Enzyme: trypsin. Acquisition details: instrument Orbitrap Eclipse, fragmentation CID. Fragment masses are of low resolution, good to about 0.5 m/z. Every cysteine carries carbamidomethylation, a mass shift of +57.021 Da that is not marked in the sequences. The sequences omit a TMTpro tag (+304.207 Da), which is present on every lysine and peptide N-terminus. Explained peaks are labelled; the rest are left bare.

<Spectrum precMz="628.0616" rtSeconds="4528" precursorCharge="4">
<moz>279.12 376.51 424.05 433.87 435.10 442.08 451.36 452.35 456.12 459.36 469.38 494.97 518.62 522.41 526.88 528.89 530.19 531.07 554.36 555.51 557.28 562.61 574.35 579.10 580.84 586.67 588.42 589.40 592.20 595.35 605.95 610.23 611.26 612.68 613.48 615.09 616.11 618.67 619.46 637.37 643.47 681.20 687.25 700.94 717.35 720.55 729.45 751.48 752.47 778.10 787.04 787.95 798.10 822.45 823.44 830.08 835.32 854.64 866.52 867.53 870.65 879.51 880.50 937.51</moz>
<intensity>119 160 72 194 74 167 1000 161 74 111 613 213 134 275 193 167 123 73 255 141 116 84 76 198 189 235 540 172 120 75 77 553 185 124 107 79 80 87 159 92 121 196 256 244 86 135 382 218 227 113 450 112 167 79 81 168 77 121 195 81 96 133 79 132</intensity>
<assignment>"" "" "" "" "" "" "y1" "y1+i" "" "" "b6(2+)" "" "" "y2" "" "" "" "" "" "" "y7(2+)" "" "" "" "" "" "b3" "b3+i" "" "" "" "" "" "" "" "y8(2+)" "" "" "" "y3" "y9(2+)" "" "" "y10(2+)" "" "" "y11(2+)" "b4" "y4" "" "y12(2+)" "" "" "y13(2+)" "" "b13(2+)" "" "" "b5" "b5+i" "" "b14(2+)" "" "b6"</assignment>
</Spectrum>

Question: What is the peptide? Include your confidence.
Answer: LGIYDADGDGDFDVDDAK 99%

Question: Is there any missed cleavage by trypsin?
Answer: There are none.